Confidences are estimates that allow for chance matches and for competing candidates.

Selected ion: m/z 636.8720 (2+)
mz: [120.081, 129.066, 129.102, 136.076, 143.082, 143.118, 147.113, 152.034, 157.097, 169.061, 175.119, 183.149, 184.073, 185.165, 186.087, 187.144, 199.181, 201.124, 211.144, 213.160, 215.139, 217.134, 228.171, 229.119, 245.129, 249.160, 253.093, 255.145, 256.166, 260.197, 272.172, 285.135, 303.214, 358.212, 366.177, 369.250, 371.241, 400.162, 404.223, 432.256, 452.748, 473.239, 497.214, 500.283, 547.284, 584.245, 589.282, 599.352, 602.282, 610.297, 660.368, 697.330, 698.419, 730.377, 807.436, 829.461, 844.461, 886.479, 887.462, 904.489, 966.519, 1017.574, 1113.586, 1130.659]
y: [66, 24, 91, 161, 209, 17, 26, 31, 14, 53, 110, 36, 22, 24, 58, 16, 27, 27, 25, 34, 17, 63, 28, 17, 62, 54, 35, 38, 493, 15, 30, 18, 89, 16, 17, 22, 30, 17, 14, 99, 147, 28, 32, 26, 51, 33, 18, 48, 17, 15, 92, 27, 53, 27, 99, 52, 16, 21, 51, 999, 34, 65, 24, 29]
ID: [+43.0058]-VLIPFIDEKR (confident)
Mods: carbamylation on the N-terminus; Calculated monoisotopic mass: 1271.7238 Da; Cleavages seen: 9 of 9; From protein: 5'-3' exoribonuclease 1 (XRN1, Q8IZH2); Organism: Homo sapiens; Measured neutral mass: 1271.729 Da; Residues the ladder does not order: none
Assignments:
m/z 120.08: Imm-F
m/z 143.08: b1+
m/z 175.12: y1+
m/z 183.15: IP-CO internal
m/z 201.12: ID-CO internal
m/z 211.14: IP internal
m/z 217.13: PF-CO internal
m/z 228.17: a2+
m/z 229.12: ID internal
m/z 245.13: PF internal
m/z 256.17: b2+
m/z 303.21: y2+
m/z 358.21: IPF internal
m/z 369.25: b3+
m/z 404.22: y6++
m/z 432.26: y3+
m/z 452.75: y7++
m/z 473.24: PFID internal
m/z 500.28: y8-H2O++
m/z 547.28: y4+
m/z 602.28: PFIDE internal
m/z 660.37: y5+
m/z 730.38: PFIDEK internal
m/z 807.44: y6+
m/z 886.48: y7-H2O+
m/z 887.46: y7-NH3+
m/z 904.49: y7+
m/z 1017.57: y8+
m/z 1130.66: y9+

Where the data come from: The biological material was derived from Homo sapiens. The sample: clinical group: histologically normal; time: adult; material: natural killer cells; extract: basic reversed-phase peptide fractionation; method: basic reversed-phase fractionation, LTQ Orbitrap Elite; fraction: 26. The technique used to fragment the peptides was HCD.